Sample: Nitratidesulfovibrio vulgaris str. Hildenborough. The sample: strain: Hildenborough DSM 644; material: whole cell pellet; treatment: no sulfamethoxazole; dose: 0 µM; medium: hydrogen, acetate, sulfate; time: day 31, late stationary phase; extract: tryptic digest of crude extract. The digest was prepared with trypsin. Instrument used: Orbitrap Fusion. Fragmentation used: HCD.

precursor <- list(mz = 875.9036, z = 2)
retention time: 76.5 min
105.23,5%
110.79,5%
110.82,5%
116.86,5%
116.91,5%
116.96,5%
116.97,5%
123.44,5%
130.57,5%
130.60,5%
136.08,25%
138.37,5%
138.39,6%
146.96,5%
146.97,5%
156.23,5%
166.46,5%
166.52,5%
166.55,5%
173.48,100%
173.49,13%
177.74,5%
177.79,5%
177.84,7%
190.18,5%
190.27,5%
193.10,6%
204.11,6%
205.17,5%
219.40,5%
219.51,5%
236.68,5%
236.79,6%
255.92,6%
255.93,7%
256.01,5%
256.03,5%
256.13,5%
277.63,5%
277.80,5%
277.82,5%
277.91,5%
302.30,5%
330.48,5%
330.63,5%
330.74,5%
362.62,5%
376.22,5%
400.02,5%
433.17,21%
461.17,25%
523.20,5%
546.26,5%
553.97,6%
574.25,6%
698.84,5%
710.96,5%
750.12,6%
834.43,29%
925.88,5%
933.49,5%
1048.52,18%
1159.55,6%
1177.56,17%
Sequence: [-17.0265]-QEGYIEDVATEEGSIK
How sure: 90%
Modified residues: cyclisation to pyroglutamate on the N-terminus
Chemical formula: C75H115N17O31
Calculated monoisotopic mass: 1749.7945 Da
Precursor error: -1.1 ppm
Share of listed intensity explained: 29%
Bond coverage: 5 of 15
Measured neutral mass: 1749.793 Da
Annotated peaks:
136.08	imm(Y)
433.17	a4
461.17	b4
546.26	a5
574.25	b5
834.43	y8
933.49	y9
1048.52	y10
1159.55	y11-H2O
1177.56	y11